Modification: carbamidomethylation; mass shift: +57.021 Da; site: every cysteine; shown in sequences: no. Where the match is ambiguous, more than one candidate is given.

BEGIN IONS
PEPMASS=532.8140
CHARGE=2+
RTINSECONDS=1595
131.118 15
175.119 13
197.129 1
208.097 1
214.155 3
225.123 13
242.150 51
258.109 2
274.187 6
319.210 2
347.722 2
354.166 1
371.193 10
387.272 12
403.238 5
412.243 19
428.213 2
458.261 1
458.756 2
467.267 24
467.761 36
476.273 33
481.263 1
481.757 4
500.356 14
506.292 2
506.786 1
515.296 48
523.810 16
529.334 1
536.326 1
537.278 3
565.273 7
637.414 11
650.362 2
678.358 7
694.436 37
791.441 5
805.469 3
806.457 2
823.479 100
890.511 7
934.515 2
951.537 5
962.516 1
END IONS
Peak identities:
mz,ion
175.12,y1
274.19,y2
387.27,y3
500.36,y4
637.41,y5
319.21,y5++
694.44,y6
347.72,y6++
823.48,y7
412.24,y7++
951.54,y8
476.27,y8++
242.15,b2
371.19,b3
428.21,b4
565.27,b5
678.36,b6
791.44,b7
890.51,b8
805.47,y7-H2O
806.46,y7-NH3
403.24,y7-H2O++
934.52,y8-NH3
467.27,y8-H2O++
467.76,y8-NH3++
225.12,b2-NH3
354.17,b3-NH3
214.16,a2
537.28,a5
650.36,a6
523.81,parent-H2O++
258.11,int(QE)
Best hit: LQEGHLLVR
Assignment confidence: very strong
Other candidates: none close
Modified residues: none
Chemical formula: C47H81N15O13
Calculated mass: 1063.6138 Da
Precursor mass error: -0.4 ppm
Matched intensity: 85%
Bonds covered: 8 of 8

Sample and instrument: Sample details: run type: standard. Precursors were fragmented using HCD. Source: synthetic peptides.